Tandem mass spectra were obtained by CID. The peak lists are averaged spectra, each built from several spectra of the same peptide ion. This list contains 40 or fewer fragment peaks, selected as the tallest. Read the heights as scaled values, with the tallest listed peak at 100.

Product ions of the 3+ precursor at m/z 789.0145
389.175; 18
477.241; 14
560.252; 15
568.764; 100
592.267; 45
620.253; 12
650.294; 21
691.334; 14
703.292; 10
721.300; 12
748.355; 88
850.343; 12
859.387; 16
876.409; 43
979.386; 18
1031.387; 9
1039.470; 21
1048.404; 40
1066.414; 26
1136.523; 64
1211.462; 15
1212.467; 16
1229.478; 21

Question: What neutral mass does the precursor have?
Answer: 2364.022 Da, i.e. (m/z − 1.00728) × 3.

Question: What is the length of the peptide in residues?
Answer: It has 21 residues.

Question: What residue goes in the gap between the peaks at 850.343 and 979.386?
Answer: A residue mass of 129.043, that of glutamate (E), matches the observed gap of 129.043.

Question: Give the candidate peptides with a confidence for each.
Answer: YNGGLDTEESYPYQGVN(deam)GIC(cam)K - 99%

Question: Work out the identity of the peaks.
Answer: 568.76 [y10++], 748.36 [y7+], 1136.52 [y10+], 592.27 [y5+], 876.41 [y8+], 1048.40 [b10-H2O+], 1066.41 [b10+], 650.29 [y11++], 1229.48 [b11+], 1039.47 [y9+], 979.39 [b9+], 389.18 [int(PYQ)], 859.39 [y8-NH3+], 1212.47 [b11-H2O+ isotope], 1211.46 [b11-H2O+], 560.25 [y10-NH3++], 691.33 [y6+], 477.24 [y4+], 721.30 [b7+], 850.34 [b8+], 620.25 [b6+], 703.29 [b7-H2O+]

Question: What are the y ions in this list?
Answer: y4, y5, y6, y7, y8, y9, y10 and y11.